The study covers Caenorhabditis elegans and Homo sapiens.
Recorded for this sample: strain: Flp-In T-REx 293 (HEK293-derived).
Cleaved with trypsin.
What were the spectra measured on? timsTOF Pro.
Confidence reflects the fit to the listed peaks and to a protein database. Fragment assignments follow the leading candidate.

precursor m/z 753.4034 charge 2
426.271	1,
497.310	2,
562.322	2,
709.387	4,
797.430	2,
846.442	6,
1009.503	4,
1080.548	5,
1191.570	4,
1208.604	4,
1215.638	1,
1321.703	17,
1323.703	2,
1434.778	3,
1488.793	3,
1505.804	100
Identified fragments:
562.322  y6
709.387  y7
846.442  y8
1009.503  y9
1080.548  y10
1208.604  y11
1321.703  y12
1434.778  y13
426.271  b4
497.310  b5
797.430  b7
1215.638  b11
1191.570  y11-NH3
1505.804  prec
Suggested sequence: AILQAYHFTGLSGK (0.99)
Molecular formula: C70H108N18O19; Calculated monoisotopic mass: 1504.8038 Da; Precursor error: -7.7 ppm; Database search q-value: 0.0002; From protein: Centromere protein O (CENPO, Q9BU64); Residues: 103-116; Measured neutral mass: 1504.792 Da; Order taken from the database: T9-L11, S12-K14